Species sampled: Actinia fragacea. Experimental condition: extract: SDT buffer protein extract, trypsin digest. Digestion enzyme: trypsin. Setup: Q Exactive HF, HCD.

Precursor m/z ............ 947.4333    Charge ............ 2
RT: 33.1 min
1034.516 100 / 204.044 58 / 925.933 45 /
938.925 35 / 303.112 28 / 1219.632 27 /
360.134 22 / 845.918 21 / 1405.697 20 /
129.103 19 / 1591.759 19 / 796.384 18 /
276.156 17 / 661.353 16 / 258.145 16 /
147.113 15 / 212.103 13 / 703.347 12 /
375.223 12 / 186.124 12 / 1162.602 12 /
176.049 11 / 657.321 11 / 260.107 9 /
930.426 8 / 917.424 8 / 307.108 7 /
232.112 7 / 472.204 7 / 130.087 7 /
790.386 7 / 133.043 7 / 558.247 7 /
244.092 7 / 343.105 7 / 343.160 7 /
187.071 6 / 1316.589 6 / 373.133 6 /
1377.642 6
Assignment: [+43.0058]-C[+57.0215]VGEGEGKPFEGTQVEK, 0.90
Modifications: carbamylation on the N-terminus and carbamidomethylation on C1 | Molecular formula: C79H124N22O30S | Precursor mass error: -2.8 ppm | Precursor neutral mass: 1892.852 Da | Order not fixed by the main ion series: G5-E6, P9-F10, G12-Q14
Assigned peaks:
1034.516 100 [y9] / 204.044 58 [b1] / 925.933 45 [unknown] /
938.925 35 [precursor-NH3++] / 303.112 28 [b2] / 1219.632 27 [y11] /
360.134 22 [b3] / 845.918 21 [y16++] / 1405.697 20 [y13] /
129.103 19 [y1-H2O] / 1591.759 19 [y15] / 796.384 18 [y15++] /
276.156 17 [y2] / 661.353 16 [y6] / 258.145 16 [y2-H2O] /
147.113 15 [y1] / 212.103 13 [unknown] / 703.347 12 [y13++] /
375.223 12 [y3] / 186.124 12 [int GK] / 1162.602 12 [y10] /
176.049 11 [a1] / 657.321 11 [unknown] / 260.107 9 [unknown] /
930.426 8 [unknown] / 917.424 8 [unknown] / 307.108 7 [unknown] /
232.112 7 [unknown] / 472.204 7 [unknown] / 130.087 7 [y1-NH3] /
790.386 7 [y7] / 133.043 7 [C(cam) immonium] / 558.247 7 [unknown] /
244.092 7 [int GEG] / 343.105 7 [unknown] / 343.160 7 [int VGEG] /
187.071 6 [int GE] / 1316.589 6 [unknown] / 373.133 6 [int GEGE] /
1377.642 6 [unknown]